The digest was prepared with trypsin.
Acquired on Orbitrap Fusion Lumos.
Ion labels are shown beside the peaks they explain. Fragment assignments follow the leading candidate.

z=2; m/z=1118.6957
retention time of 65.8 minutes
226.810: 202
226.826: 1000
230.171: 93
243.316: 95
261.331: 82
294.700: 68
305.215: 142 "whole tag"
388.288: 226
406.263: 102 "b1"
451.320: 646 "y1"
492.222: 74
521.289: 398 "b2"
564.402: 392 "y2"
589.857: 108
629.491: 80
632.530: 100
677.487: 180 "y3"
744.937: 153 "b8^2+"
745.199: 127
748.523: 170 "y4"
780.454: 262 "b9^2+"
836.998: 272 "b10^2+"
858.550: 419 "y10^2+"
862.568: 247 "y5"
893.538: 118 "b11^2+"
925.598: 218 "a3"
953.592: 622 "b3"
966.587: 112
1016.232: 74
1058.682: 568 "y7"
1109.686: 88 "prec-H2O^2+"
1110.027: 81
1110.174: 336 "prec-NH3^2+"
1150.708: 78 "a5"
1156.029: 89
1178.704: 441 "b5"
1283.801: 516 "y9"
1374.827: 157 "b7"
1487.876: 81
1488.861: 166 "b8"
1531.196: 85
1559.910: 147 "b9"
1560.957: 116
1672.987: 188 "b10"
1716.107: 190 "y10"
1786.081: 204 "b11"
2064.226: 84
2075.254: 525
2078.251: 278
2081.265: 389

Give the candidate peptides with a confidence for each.
(+304.21)-TDK(+304.21)PQPVNALLK(+304.21) (prob. 99%)

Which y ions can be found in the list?
y1, y2, y3, y4, y5, y7, y9 and y10.

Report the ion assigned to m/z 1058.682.
Ion y7 is the peak at m/z 1058.682: the last 7 residues (PVNALLK), charge 1+.